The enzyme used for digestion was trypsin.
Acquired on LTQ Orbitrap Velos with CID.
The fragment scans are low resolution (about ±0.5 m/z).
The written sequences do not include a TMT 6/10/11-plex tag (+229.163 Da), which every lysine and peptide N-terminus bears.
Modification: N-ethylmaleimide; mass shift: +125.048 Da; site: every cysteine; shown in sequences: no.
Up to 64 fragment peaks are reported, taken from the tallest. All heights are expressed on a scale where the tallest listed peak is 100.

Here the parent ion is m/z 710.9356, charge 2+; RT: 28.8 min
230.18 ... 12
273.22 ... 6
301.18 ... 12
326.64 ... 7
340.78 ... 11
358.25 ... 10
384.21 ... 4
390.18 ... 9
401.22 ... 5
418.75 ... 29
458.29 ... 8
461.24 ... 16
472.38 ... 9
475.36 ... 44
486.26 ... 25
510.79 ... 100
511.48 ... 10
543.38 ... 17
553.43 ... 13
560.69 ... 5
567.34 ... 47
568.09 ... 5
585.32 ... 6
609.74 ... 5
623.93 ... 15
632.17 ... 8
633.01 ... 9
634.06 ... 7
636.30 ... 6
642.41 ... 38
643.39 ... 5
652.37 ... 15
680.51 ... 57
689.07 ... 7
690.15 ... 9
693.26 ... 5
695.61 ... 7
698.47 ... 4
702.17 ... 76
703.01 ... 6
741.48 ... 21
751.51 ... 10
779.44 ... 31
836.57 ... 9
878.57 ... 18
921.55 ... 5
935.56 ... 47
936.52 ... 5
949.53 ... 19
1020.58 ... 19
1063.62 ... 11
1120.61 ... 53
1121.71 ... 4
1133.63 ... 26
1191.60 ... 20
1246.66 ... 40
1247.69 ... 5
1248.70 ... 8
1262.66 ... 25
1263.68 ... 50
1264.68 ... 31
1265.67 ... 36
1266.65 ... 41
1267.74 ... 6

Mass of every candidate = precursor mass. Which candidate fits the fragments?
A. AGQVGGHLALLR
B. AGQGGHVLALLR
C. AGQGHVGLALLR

C

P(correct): 99%
Fragment annotation:
b9++ 510.79
prec-H2O++ 702.17
b5 680.51
y11 1120.61
y9 935.56
y5-H2O or b10++ 567.34
b8++ 475.36
b11 1246.66
y6 642.41
b6 779.44
b7++ 418.75
b10 1133.63
b3 486.26
y7 741.48
b9 1020.58
b8 949.53
y8 878.57
b4 543.38
b11++ 623.93
a5 652.37
b1 301.18
y10 1063.62
b2 358.25
b6++ 390.18
b7 836.57
y4 472.38
a3 458.29
y5 585.32
a1 273.22
b11 13C 1247.69
y3 401.22
y9 13C 936.52
a8 921.55
y6 13C 643.39
y11 13C 1121.71
y3-NH3 384.21